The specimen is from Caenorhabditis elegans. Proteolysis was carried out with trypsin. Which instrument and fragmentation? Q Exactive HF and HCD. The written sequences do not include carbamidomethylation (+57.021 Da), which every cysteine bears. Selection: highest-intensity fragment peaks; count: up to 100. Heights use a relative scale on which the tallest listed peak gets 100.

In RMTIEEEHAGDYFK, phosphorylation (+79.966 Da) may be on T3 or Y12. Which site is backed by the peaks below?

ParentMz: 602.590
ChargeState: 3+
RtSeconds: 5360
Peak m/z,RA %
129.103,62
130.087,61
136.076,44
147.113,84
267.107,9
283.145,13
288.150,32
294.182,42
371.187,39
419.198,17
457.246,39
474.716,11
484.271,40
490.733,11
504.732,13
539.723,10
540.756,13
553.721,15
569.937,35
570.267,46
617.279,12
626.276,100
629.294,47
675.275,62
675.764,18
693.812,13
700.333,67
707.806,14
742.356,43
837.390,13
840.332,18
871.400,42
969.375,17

The signal assigned to y3 at 457.246, y5 at 629.294 and y6 at 700.333 is compatible with T3 and not with Y12. RMT(ph)IEEEHAGDYFK, modified at T3.

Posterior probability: 99%
Identified fragments:
y1-H2O 129.103
y1-NH3 130.087
immonium Y 136.076
y1 147.113
internal-EH 267.107
b2 288.150
y2 294.182
b3-H3PO4 371.187
y7(2+) 419.198
y3 457.246
y8-H2O(2+) 474.716
b4-H3PO4 484.271
b8-H3PO4(2+) 504.732
y9-NH3(2+) 539.723
b8(2+) 553.721
parent-H3PO4(3+) 569.937
parent-H3PO4(3+) 13C 570.267
b11-H3PO4(2+) 626.276
y5 629.294
y6 700.333
b12-H3PO4(2+) 707.806
b6-H3PO4 742.356
y7 837.390
b6 840.332
b7-H3PO4 871.400
b7 969.375